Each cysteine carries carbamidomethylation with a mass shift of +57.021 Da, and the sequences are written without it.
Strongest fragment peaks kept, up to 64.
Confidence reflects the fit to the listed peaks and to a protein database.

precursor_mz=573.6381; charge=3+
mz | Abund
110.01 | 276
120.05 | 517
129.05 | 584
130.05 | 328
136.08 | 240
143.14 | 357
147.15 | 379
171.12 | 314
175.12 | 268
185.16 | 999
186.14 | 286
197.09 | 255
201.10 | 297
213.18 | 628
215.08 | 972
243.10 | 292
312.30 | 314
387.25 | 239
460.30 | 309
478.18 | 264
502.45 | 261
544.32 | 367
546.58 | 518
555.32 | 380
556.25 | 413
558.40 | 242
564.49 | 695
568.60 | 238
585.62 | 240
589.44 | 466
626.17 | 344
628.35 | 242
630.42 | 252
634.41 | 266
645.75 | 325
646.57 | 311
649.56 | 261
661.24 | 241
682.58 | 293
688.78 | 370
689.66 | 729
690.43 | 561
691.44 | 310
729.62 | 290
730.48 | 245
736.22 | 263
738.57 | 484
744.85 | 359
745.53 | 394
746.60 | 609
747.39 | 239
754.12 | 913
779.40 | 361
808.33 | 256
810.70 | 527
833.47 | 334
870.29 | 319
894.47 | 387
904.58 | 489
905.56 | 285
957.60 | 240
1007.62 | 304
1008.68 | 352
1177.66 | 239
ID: VLESLGILDSKCEQK - 99%
Monoisotopic mass: 1717.8920 Da
Bonds covered: 9 of 14
Taxon: Toxoplasma gondii
Observed mass: 1717.892 Da
Residues the ladder does not order: G6-I7, S10-Q14
Peaks accounted for:
| m/z | ion |
|---|---|
| 147.15 | y1 |
| 185.16 | a2 |
| 213.18 | b2 |
| 387.25 | y3-NH3 |
| 460.30 | y12^3+ |
| 589.44 | y10^2+ |
| 645.75 | y11^2+ |
| 649.56 | b12-H2O^2+ |
| 689.66 | y12^2+ |
| 754.12 | y13^2+ |
| 779.40 | y6 |
| 810.70 | y14^2+ |
| 894.47 | y7 |
| 1007.62 | y8 |
| 1177.66 | y10 |

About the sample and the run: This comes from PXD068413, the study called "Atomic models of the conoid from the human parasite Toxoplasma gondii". Biological source: Toxoplasma gondii. Digestion: trypsin. Source instrument: Orbitrap Eclipse. Fragments were measured at unit resolution, so match them within 0.5 m/z.